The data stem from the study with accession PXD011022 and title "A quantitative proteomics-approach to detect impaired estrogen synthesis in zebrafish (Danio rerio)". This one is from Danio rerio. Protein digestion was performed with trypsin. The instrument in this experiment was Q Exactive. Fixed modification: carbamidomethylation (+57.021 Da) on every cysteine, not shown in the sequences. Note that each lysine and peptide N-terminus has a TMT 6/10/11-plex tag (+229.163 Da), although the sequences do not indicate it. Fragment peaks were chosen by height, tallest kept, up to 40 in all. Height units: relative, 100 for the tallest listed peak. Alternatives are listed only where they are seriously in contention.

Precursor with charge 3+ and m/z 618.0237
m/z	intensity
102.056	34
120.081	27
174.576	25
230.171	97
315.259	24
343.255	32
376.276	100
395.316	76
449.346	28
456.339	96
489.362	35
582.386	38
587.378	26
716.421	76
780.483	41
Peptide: ILMENELSGFLK - very high
Mods: only the fixed ones
Elemental formula: C79[13C]8H144N16[15N]2O23S
Error: -4.8 ppm
Matched intensity: 78%
Species: Danio rerio
Observed mass: 1851.049 Da
Stretches of unproven order: N5-L7, S8-F10
Annotated peaks: 376.28 is y(1)+; 489.36 is y(2)+; 780.48 is y(5)+; 343.26 is b(1)+; 456.34 is b(2)+; 587.38 is b(3)+; 716.42 is b(4)+; 315.26 is a(1)+; 102.06 is Imm-E; 120.08 is Imm-F; 230.17 is intact tag